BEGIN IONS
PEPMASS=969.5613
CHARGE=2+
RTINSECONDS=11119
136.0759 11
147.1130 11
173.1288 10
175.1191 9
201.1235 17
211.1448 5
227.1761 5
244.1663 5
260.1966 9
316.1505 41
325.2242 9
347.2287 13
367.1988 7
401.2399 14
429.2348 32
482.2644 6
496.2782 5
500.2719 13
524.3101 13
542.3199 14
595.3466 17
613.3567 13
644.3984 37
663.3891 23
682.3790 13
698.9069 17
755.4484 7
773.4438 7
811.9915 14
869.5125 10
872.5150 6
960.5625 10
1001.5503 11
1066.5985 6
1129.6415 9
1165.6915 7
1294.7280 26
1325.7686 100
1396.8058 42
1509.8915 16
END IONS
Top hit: TVDILAPVKEVEPSLSIK (99%)
Mods: none
Molecular formula: C88H152N20O28
Mass error: -0.2 ppm
Cleavages seen: 13 of 17
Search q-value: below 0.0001
Neutral mass: 1937.108 Da
Order not fixed by the main ion series: T1-V2, P7-V8, P13-L15
Peak identities:
147.1130  y1 +K
260.1966  y2 +I
347.2287  y3 +S
644.3984  y6 +PSL
773.4438  y7 +E
872.5150  y8 +V
1001.5503  y9 +E
1129.6415  y10 +K
1325.7686  y12 +PV
663.3891  y12++
1396.8058  y13 +A
698.9069  y13++
1509.8915  y14 +L
755.4484  y14++
811.9915  y15++ +I
869.5125  y16++ +D
201.1235  b2 +TV
316.1505  b3 +D
429.2348  b4 +I
542.3199  b5 +L
613.3567  b6 +A
1165.6915  b11
1294.7280  b12 +E
524.3101  b5-H2O
595.3466  b6-H2O
173.1288  a2
401.2399  a4
960.5625  precursor-H2O++
227.1761  internal-IL
325.2242  internal-PVK
682.3790  internal-PVKEVE

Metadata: The origin of the sample is Drosophila melanogaster. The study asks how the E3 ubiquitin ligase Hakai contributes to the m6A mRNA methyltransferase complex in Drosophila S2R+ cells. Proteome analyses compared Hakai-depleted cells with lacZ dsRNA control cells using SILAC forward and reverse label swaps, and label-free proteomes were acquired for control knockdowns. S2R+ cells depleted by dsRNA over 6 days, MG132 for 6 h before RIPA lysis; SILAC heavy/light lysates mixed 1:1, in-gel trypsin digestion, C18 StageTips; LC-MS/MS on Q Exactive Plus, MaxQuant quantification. Recorded for this sample: strain: S2R+; material: cells; genotype: control knockdown (lacZ dsRNA). Enzyme used for proteolysis: trypsin. Acquired on Q Exactive Plus with HCD.